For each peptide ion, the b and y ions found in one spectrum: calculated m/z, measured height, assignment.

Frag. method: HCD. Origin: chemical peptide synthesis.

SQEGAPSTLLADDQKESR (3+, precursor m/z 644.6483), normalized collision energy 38
175.119  11 y(1); 216.098  58 b(2); 262.151  26 y(2); 345.140  8 b(3); 381.691  1 y(6)²⁺;
391.194  10 y(3); 474.723  8 y(8)²⁺; 519.289  9 y(4); 531.265  7 y(9)²⁺; 587.807  6 y(10)²⁺;
638.331  7 y(11)²⁺; 647.347  36 y(5); 681.847  5 y(12)²⁺; 730.373  18 y(13)²⁺; 762.374  32 y(6);
877.401  38 y(7); 948.438  100 y(8); 1061.522  71 y(9); 1174.606  23 y(10); 1275.654  13 y(11);
1362.686  11 y(12); 1459.739  4 y(13)

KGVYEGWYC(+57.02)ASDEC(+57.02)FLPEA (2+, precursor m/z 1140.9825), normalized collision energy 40
186.124  3 b(2); 219.098  10 y(2); 285.192  8 b(3); 316.150  100 y(3); 429.234  4 y(4);
448.255  10 b(4); 572.250  3 b(9)²⁺; 577.298  8 b(5); 634.320  10 b(6); 820.399  21 b(7);
983.462  18 b(8); 1143.493  7 b(9); 1214.530  6 b(10)

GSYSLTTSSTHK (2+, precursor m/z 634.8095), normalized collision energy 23
145.061  25 b(2); 147.113  16 y(1); 395.156  18 b(4); 481.251  20 y(9)²⁺; 508.240  16 b(5);
559.283  15 y(5); 562.783  55 y(10)²⁺; 606.299  27 y(11)²⁺; 609.288  16 b(6); 660.331  36 y(6);
761.379  100 y(7); 874.463  47 y(8); 961.495  36 y(9)